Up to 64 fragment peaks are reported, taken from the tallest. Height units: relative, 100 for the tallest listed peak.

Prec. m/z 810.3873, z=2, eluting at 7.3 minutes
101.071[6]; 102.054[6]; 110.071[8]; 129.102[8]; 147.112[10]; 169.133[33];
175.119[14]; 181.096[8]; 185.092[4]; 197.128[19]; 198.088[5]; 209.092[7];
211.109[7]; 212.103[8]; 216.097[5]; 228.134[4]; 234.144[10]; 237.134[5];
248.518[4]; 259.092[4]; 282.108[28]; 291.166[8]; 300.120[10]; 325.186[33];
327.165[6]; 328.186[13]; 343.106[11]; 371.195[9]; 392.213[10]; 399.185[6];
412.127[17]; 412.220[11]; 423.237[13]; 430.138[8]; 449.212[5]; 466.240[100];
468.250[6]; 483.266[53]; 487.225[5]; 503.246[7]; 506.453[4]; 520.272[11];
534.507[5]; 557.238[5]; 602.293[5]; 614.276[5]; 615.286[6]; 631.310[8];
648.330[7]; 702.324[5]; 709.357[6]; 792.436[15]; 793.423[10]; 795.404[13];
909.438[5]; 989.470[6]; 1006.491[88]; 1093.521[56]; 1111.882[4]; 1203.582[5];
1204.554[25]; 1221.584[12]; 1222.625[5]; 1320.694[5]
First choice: DSPVQSPNFQQTGSK (prob. 0.99)
Modified residues: none
Elemental formula: C68H106N20O26
Theoretical neutral mass: 1618.7587 Da
Precursor error: +0.8 ppm
Intensity explained: 49%
Neutral mass: 1618.760 Da
Peak identities:
y_1+ +K 147.112
y_2+ +S 234.144
y_3+ +G 291.166
y_4+ +T 392.213
y_5+ +Q 520.272
y_6+ +Q 648.330
y_7+ +F 795.404
y_8+ +N 909.438
y_9+ +P 1006.491
y_10+ +S 1093.521
y_11+ +Q 1221.584
y_13++ +PV 709.357
b_3+ +DSP 300.120
b_4+ +V 399.185
b_6+ +QS 614.276
y_1-H2O+ 129.102
y_5-NH3+ 503.246
y_6-NH3+ 631.310
y_9-NH3+ 989.470
y_11-H2O+ 1203.582
y_11-NH3+ 1204.554
y_11-H2O++ 602.293
b_3-H2O+ 282.108
a_4+ 371.195
internal PVQ 325.186
internal SPVQ 412.220
internal PNFQ 487.225
internal PNFQQ 615.286
immonium Q 101.071

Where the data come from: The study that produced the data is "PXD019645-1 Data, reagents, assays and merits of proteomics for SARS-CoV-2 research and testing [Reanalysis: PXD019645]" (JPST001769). Enzyme: trypsin. The mass spectrometer was Orbitrap Fusion Lumos.